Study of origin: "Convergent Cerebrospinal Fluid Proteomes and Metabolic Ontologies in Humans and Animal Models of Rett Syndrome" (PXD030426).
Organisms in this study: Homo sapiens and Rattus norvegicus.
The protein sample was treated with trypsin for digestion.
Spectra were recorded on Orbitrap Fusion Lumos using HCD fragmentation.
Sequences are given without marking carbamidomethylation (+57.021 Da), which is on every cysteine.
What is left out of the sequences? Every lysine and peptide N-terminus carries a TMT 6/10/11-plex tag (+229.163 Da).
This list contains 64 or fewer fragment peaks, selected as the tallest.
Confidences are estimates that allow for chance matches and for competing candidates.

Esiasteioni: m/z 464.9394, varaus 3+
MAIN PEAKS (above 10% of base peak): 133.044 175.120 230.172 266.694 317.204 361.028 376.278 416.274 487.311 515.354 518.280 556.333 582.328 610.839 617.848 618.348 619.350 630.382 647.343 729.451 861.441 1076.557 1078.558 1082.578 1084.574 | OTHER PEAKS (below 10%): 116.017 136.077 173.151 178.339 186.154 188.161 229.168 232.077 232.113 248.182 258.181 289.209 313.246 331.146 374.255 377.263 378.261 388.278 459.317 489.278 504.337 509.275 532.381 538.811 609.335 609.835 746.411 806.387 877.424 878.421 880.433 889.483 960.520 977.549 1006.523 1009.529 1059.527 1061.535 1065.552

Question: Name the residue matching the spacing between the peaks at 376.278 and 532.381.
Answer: Here the gap is 156.103, a match for arginine (R) with its residue mass of 156.101.

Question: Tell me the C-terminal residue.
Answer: Lysine, written K.

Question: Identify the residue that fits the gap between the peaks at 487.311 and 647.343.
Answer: The two peaks differ by 160.032; this matches cysteine (C) with carbamidomethylation, residue mass 160.031.

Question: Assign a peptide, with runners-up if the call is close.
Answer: SVACVDRK 0.99

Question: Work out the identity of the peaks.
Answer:
133.044	Imm-C(cam)
230.172	cleaved tag
258.181	y2-NH3^2
266.694	y2^2
289.209	a1
317.204	b1
331.146	internal VAC
376.278	y1
388.278	a2
416.274	b2
459.317	a3
487.311	b3
489.278	y6^2
509.275	b7^2
515.354	y2-NH3
532.381	y2
538.811	y7^2
619.350	a4
630.382	y3-NH3
647.343	b4
729.451	y4-NH3
746.411	b5
861.441	b6
889.483	y5-NH3
960.520	y6-NH3
977.549	y6

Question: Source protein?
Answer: Cartilage acidic protein 1 (CRTAC1, Q9NQ79, Homo sapiens), residues 179 to 186.

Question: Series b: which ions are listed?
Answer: b1, b2, b3, b4, b5, b6 and b7.

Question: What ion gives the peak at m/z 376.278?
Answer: mz=376.278; ion=y1; description=the last residue (K), charge 1+

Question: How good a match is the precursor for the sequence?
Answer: Error in ppm: +0.2 (calculated m/z 464.9393).